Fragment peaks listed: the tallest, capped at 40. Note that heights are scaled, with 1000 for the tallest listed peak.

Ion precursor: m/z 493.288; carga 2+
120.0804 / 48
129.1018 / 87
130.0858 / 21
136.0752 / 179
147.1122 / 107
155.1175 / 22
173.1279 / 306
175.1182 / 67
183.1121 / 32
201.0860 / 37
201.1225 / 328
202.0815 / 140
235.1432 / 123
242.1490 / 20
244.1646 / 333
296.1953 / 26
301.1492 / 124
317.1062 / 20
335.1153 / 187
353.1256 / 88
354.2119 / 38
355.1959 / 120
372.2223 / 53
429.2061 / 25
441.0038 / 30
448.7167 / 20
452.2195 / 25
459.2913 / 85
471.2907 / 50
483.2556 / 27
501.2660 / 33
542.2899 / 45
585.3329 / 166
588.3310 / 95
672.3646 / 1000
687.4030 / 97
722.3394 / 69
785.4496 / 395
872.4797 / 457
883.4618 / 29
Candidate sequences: {"LSISNVQPK": "99%"}
Molecular formula: C43H76N12O14
Calculated mass: 984.5604 Da
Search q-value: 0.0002
Peaks accounted for:
672.3646	y6
872.4797	y8
785.4496	y7
244.1646	y2
201.1225	b2
173.1279	a2
585.3329	y5
202.0815	int SN
301.1492	int SNV
355.1959	y3-NH3
147.1122	y1
129.1018	y1-H2O
372.2223	y3
471.2907	y4
354.2119	y3-H2O
183.1121	b2-H2O
296.1953	b3-H2O
429.2061	int SNVQ
130.0858	y1-NH3

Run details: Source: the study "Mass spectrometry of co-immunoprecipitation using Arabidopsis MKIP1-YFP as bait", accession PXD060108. Material from Arabidopsis thaliana was analysed. The sample: strain: Col-0; extract: anti-YFP co-immunoprecipitate. The enzyme used for digestion was trypsin. Mass spectrometer: Q Exactive. Fragments with a clear isotope pattern were recalculated as singly charged ions.